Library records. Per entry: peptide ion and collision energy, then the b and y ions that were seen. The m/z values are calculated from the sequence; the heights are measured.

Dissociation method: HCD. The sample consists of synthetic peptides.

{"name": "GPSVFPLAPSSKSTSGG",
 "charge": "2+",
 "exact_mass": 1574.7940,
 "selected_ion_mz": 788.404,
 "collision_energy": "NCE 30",
 "mz": [155.081, 242.114, 341.182, 488.250, 536.267, 544.783, 618.317, 623.299, 769.424, 807.384, 878.421, 991.505, 1088.558, 1235.627],
 "intensity": [50, 140, 100, 100, 40, 130, 150, 40, 120, 629, 210, 70, 999, 250],
 "label": ["b2", "b3", "b4", "b5", "y6", "y12++", "y13++", "y7", "b8", "y9", "y10", "y11", "y12", "y13"]}

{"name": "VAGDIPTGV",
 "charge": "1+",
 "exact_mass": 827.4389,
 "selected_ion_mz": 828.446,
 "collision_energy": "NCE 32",
 "mz": [118.086, 171.113, 175.108, 228.134, 276.155, 343.161, 373.208, 456.245, 486.292, 711.367, 729.378],
 "intensity": [20, 170, 20, 30, 140, 320, 999, 60, 40, 10, 10],
 "label": ["y1", "b2", "y2", "b3", "y3", "b4", "y4", "b5", "y5", "b8", "y8"]}

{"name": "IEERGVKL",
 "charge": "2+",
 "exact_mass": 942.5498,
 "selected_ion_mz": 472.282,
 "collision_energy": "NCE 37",
 "mz": [132.102, 243.134, 260.197, 351.219, 415.740, 528.278, 572.388, 585.299, 684.367, 701.430, 812.462, 830.473],
 "intensity": [260, 150, 180, 60, 130, 110, 80, 260, 340, 470, 320, 999],
 "label": ["y1", "b2", "y2", "y6++", "y7++", "b4", "y5", "b5", "b6", "y6", "b7", "y7"]}

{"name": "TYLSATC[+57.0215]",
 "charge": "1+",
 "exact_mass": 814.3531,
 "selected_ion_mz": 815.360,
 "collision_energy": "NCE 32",
 "mz": [179.048, 265.118, 280.096, 351.133, 378.202, 438.165, 465.234, 536.271, 551.249],
 "intensity": [519, 999, 859, 130, 250, 100, 100, 70, 50],
 "label": ["y1", "b2", "y2", "y3", "b3", "y4", "b4", "b5", "y5"]}

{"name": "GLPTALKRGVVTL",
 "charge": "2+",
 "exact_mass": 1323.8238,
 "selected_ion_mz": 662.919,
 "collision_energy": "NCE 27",
 "mz": [171.113, 233.150, 440.250, 497.314, 546.848, 553.334, 577.866, 597.372, 644.409, 772.504, 885.588, 956.625, 1057.673, 1154.726],
 "intensity": [40, 40, 13, 13, 67, 13, 999, 54, 27, 27, 27, 27, 27, 40],
 "label": ["b2", "y2", "b5", "b10++", "b11++", "b6", "y11++", "b12++", "y6", "y7", "y8", "y9", "y10", "y11"]}

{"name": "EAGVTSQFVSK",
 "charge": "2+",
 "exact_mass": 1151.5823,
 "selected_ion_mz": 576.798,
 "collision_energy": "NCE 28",
 "mz": [147.113, 201.087, 234.145, 258.108, 333.213, 357.177, 398.714, 480.282, 608.340, 695.372, 796.420, 895.488, 952.510, 1023.547],
 "intensity": [30, 70, 140, 110, 70, 40, 30, 70, 70, 320, 999, 50, 280, 20],
 "label": ["y1", "b2", "y2", "b3", "y3", "b4", "y7++", "y4", "y5", "y6", "y7", "y8", "y9", "y10"]}

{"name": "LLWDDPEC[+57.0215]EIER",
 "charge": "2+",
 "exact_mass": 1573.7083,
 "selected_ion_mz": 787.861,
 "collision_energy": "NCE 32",
 "mz": [175.119, 227.175, 304.162, 417.246, 466.711, 524.224, 528.282, 546.288, 643.309, 674.777, 706.319, 835.361, 932.414, 1047.441, 1162.468, 1348.547],
 "intensity": [110, 140, 50, 40, 100, 40, 30, 40, 10, 60, 100, 60, 999, 280, 380, 300],
 "label": ["y1", "b2", "y2", "y3", "y7++", "y8++", "b4", "y4", "b5", "y10++", "y5", "y6", "y7", "y8", "y9", "y10"]}

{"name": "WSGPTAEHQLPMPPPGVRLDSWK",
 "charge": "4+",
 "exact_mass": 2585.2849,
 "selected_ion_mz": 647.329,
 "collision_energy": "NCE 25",
 "mz": [147.113, 274.119, 417.900, 420.224, 433.693, 493.931, 497.723, 529.293, 554.265, 577.819, 626.346, 646.993, 663.012, 686.691, 691.866, 720.374, 740.392, 752.725, 771.732, 796.935, 800.742, 814.067, 860.964, 929.493, 1057.579, 1107.522, 1154.632, 1251.684],
 "intensity": [30, 150, 60, 30, 20, 140, 30, 30, 100, 70, 999, 779, 40, 40, 160, 50, 619, 190, 909, 90, 529, 20, 20, 30, 20, 60, 50, 40],
 "label": ["y1", "b2", "y11+++", "y3", "b8++", "y13+++", "b9++", "y9++", "b10++", "y10++", "y11++", "b18+++", "y17+++", "y18+++", "y12++", "y19+++", "y13++", "y20+++", "y21+++", "y14++", "y22+++", "b22+++", "y15++", "y16++", "y9", "b10", "y10", "y11"]}

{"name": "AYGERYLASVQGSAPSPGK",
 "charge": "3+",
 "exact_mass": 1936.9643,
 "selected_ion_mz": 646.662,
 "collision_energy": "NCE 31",
 "mz": [147.113, 204.134, 235.108, 243.140, 278.658, 292.129, 301.187, 388.219, 414.714, 427.214, 462.732, 464.248, 485.272, 506.248, 555.783, 556.309, 577.273, 619.812, 643.341, 648.323, 700.362, 740.336, 828.421, 852.439, 853.420, 924.457, 927.489, 933.971, 1011.489, 1014.521, 1085.559, 1110.558, 1238.616, 1453.707],
 "intensity": [40, 50, 90, 60, 20, 20, 599, 60, 80, 50, 30, 20, 599, 80, 20, 150, 30, 30, 190, 50, 999, 30, 380, 230, 160, 260, 40, 20, 509, 40, 20, 340, 20, 10],
 "label": ["y1", "y2", "b2", "y5++", "y6++", "b3", "y3", "y4", "y9++", "b7++", "b8++", "y10++", "y5", "b9++", "b10++", "y6", "b5", "b11++", "y7", "b12++", "y8", "b6", "y9", "y17++", "b7", "b8", "y10", "y18++", "b9", "y11", "y12", "b10", "b11", "b14"]}

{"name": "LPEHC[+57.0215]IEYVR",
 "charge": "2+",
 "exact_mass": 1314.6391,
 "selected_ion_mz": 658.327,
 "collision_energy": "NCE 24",
 "mz": [175.119, 211.144, 340.187, 437.251, 477.246, 488.737, 553.258, 566.293, 601.785, 637.276, 679.377, 750.360, 839.408, 879.403, 976.467, 1042.466, 1105.510, 1141.535, 1202.562],
 "intensity": [60, 50, 50, 60, 50, 250, 140, 40, 999, 40, 60, 20, 160, 40, 110, 10, 110, 40, 20],
 "label": ["y1", "b2", "b3", "y3", "b4", "y7++", "y8++", "y4", "y9++", "b5", "y5", "b6", "y6", "b7", "y7", "b8", "y8", "b9", "y9"]}

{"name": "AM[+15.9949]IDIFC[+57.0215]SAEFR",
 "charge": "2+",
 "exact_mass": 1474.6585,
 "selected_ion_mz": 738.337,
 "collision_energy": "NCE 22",
 "mz": [175.119, 219.080, 322.187, 332.164, 447.191, 451.230, 522.267, 560.275, 609.299, 629.300, 702.818, 707.343, 769.330, 867.374, 916.398, 954.406, 1025.443, 1029.482, 1144.509, 1154.486, 1257.593, 1301.554],
 "intensity": [70, 599, 140, 240, 370, 110, 90, 440, 210, 110, 70, 190, 440, 90, 999, 30, 50, 250, 470, 70, 519, 30],
 "label": ["y1", "b2", "y2", "b3", "b4", "y3", "y4", "b5", "y5", "y10++", "y11++", "b6", "y6", "b7", "y7", "b8", "b9", "y8", "y9", "b10", "y10", "b11"]}

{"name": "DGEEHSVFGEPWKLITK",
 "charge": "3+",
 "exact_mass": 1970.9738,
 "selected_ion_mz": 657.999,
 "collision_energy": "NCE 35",
 "mz": [147.113, 173.056, 248.160, 302.098, 328.120, 361.245, 377.654, 394.755, 431.141, 443.281, 474.329, 479.699, 536.313, 544.220, 568.200, 592.746, 602.424, 609.848, 655.232, 702.898, 749.833, 754.300, 771.427, 788.503, 806.376, 835.949, 862.918, 885.556, 901.369, 913.441, 928.981, 958.390, 1071.620, 1087.433, 1218.688],
 "intensity": [460, 80, 390, 120, 30, 100, 20, 30, 30, 999, 160, 20, 30, 20, 170, 20, 230, 80, 180, 70, 10, 220, 70, 190, 80, 10, 10, 340, 100, 20, 20, 140, 40, 190, 20],
 "label": ["y1", "b2", "y2", "b3", "b6++", "y3", "b7++", "y6++", "b4", "y7++", "y4", "b9++", "y9++", "b10++", "b5", "b11++", "y5", "y10++", "b6", "y12++", "b13++", "b7", "y13++", "y6", "b14++", "y14++", "b15++", "y7", "b8", "b16++", "y16++", "b9", "y9", "b10", "y10"]}

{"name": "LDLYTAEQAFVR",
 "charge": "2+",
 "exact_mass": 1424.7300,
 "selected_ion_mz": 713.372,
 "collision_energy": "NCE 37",
 "mz": [175.119, 229.118, 274.187, 342.202, 421.256, 492.293, 620.352, 749.394, 820.431, 921.479, 1084.542, 1197.626, 1312.653],
 "intensity": [260, 589, 80, 200, 110, 150, 330, 350, 559, 999, 470, 90, 70],
 "label": ["y1", "b2", "y2", "b3", "y3", "y4", "y5", "y6", "y7", "y8", "y9", "y10", "y11"]}

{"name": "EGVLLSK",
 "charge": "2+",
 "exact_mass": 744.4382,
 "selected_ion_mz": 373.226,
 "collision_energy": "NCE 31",
 "mz": [147.113, 187.071, 230.660, 234.145, 286.140, 347.229, 460.313, 559.381, 616.403],
 "intensity": [330, 50, 30, 999, 20, 609, 390, 60, 40],
 "label": ["y1", "b2", "y4++", "y2", "b3", "y3", "y4", "y5", "y6"]}